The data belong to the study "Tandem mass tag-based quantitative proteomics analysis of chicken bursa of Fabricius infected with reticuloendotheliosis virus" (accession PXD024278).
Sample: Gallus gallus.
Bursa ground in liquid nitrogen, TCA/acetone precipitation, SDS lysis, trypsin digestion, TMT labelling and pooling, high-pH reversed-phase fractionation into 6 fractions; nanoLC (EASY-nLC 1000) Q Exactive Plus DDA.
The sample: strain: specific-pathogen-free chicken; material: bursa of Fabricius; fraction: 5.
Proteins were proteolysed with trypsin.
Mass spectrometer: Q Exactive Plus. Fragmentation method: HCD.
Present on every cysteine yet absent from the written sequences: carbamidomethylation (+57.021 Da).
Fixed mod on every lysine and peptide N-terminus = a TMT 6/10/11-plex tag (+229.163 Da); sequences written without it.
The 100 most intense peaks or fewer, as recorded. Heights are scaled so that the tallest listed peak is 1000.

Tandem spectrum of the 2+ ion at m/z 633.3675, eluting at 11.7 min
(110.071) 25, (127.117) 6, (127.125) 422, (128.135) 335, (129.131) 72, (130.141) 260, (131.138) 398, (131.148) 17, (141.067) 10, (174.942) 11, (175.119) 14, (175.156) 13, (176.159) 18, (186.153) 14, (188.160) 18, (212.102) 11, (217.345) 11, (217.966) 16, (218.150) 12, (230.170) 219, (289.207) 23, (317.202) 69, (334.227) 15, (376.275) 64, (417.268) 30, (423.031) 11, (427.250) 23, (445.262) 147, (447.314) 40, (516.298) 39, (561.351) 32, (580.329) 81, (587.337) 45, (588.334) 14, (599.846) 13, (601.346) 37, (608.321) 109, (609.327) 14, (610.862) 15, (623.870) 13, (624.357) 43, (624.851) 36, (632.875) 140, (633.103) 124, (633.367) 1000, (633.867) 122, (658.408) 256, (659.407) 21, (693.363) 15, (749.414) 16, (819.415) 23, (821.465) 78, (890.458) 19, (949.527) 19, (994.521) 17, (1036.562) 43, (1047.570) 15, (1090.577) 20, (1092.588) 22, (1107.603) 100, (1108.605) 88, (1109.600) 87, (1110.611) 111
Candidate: SQYPNAK
Estimated confidence: 99%
Could also be: n/a
Modified residues: only the fixed ones; Monoisotopic mass: 1264.7181 Da; Matched intensity: 77%; Cleavages seen: 6 of 6; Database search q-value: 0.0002; Precursor neutral mass: 1264.720 Da
Peak assignments:
- tag reporter, 127.125
- tag reporter, 128.135
- tag reporter, 129.131
- tag reporter, 130.141
- tag reporter, 131.138
- tag reporter, 131.148
- internal-PN, 212.102
- tag ion, 230.170
- a1, 289.207
- b1, 317.202
- y1, 376.275
- a2, 417.268
- b2-H2O, 427.250
- b2, 445.262
- y2, 447.314
- y3, 561.351
- a3, 580.329
- b3, 608.321
- b3 isotope, 609.327
- parent-H2O++, 624.357
- parent-NH3++, 624.851
- parent++, 633.367
- parent++ isotope, 633.867
- y4, 658.408
- y4 isotope, 659.407
- b5, 819.415
- y5, 821.465
- b6, 890.458
- y6, 949.527